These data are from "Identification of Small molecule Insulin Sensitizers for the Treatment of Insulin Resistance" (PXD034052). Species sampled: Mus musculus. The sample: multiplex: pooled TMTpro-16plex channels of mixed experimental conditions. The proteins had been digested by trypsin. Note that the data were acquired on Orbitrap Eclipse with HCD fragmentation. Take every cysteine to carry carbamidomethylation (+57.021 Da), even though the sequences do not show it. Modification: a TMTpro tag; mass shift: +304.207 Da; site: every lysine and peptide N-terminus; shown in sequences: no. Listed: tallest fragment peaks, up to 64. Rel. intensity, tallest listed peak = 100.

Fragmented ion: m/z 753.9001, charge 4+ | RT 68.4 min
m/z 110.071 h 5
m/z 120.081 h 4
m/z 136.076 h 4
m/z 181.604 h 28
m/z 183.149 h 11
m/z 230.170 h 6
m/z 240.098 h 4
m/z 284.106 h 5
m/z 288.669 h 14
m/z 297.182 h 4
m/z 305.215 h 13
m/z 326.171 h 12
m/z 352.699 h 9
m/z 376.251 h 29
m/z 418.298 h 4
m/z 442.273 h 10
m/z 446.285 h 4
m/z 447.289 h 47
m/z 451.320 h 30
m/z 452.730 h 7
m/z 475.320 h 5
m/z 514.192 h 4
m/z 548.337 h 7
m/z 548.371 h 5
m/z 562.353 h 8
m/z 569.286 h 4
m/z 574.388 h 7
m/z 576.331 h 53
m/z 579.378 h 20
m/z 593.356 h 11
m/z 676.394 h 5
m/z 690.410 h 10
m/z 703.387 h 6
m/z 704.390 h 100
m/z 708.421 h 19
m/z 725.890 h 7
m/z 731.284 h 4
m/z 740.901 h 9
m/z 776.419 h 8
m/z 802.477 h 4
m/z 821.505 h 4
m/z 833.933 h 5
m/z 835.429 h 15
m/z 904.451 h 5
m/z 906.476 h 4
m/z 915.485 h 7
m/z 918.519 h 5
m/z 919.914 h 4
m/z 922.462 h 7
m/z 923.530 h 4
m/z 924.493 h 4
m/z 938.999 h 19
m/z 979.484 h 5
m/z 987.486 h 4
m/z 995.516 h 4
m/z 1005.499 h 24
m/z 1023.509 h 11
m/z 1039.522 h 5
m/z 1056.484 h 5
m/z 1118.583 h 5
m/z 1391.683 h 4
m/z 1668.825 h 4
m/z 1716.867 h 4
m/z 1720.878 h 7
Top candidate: AAEQMSTLPIDAPSPLENLEQK + a sodium ion in place of a proton (+21.982 Da) (site open)
Probability: 0.90
Source protein: Microtubule-associated protein 4 (Map4, P27546) | Species: Mus musculus | Neutral mass: 3011.571 Da
Labelled peaks: 305.215 [tag ion], 326.171 [internal PID], 376.251 [b1], 447.289 [b2], 451.320 [y1], 548.337 [a3], 562.353 [y2-NH3], 576.331 [b3], 579.378 [y2], 676.394 [a4], 690.410 [y3-H2O], 704.390 [b4], 708.421 [y3], 740.901 [y10^2], 776.419 [y11^2], 821.505 [y4], 833.933 [y12^2], 835.429 [b5], 904.451 [b6-H2O], 918.519 [y5-NH3], 922.462 [b6], 938.999 [y14^2], 995.516 [a7], 1005.499 [b7-H2O], 1023.509 [b7], 1118.583 [b8-H2O], 1716.867 [b14]